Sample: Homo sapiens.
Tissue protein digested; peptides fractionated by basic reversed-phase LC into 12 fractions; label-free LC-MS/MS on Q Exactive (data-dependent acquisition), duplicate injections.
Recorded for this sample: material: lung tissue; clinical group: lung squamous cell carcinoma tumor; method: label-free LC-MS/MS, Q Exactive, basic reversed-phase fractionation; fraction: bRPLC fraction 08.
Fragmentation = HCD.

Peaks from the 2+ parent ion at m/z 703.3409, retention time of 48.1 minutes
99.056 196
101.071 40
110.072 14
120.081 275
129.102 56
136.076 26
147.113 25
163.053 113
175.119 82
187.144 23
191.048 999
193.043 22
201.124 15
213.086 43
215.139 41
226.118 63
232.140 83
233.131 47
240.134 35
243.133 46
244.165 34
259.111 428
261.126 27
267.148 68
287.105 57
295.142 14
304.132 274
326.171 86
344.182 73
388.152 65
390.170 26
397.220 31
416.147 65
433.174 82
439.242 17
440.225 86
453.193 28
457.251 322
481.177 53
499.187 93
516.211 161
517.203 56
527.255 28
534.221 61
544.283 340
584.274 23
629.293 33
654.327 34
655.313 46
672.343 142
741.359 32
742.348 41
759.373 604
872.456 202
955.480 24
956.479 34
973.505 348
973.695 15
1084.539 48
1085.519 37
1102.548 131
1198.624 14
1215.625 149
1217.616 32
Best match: [+43.0058]-M[+15.9949]LETLSQSPQGR
Posterior probability: 99%
Precursor error: +0.4 ppm
Intensity explained: 73%
Bond coverage: 10 of 11
Protein: Poly(rC)-binding protein 1 (PCBP1, Q15365)
Protein positions: 166-177
Taxon: Homo sapiens
Precursor neutral mass: 1404.667 Da
Matched peaks: y1 (175.119), y2 (232.140), y4 (457.251), y5 (544.283), y6 (672.343), y7 (759.373), y8 (872.456), y9 (973.505), y10 (1102.548), y11 (1215.625), b1 (191.048), b2 (304.132), b3 (433.174), b4 (534.221), y4-H2O (439.242), y4-NH3 (440.225), y5-NH3 (527.255), y6-H2O (654.327), y6-NH3 (655.313), y7-H2O (741.359), y7-NH3 (742.348), y9-NH3 (956.479), y10-H2O (1084.539), y10-NH3 (1085.519), b2-CH4SO (240.134), b4-H2O (516.211), b5-H2O (629.293), a1 (163.053), internal-TL-CO (187.144), internal-LS (201.124), internal-TL (215.139), internal-PQ (226.118), internal-LE (243.133), internal-LET-H2O (326.171), internal-LET (344.182), Imm-Q (101.071)